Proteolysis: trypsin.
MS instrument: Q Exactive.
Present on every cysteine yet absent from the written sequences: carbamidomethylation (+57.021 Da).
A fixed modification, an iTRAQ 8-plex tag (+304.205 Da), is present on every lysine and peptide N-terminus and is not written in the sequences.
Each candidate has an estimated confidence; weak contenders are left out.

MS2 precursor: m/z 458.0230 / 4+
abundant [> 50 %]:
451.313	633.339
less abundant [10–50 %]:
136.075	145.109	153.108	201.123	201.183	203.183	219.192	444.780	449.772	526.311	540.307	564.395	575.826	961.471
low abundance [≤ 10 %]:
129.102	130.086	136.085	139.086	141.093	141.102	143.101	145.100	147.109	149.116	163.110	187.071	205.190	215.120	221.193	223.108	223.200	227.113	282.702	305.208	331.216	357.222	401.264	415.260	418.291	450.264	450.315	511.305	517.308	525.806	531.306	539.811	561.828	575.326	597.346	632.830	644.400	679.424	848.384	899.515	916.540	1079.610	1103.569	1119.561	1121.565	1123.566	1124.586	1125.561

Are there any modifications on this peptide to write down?
No.

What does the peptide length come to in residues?
Number of residues: 11.

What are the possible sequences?
1. LSRPASYADIK [very strong, 99%]

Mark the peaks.
451.31: y1
564.40: y2
282.70: y2++
679.42: y3
418.29: b1
331.22: b3++
415.26: b5++
916.54: b6
1079.61: b7
540.31: b7++
575.83: b8++
633.34: b9++
644.40: b3-NH3
899.52: b6-NH3
449.77: b6-H2O++
450.26: b6-NH3++
531.31: b7-H2O++
187.07: int. AD
136.08: Y immonium
305.21: whole tag

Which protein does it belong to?
glyceraldehyde-3-phosphate dehydrogenase (phosphorylating) (GAPDH, F8QMS9), residues 217 to 227; number of other genes with the same peptide: 1.

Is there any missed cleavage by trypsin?
No, none.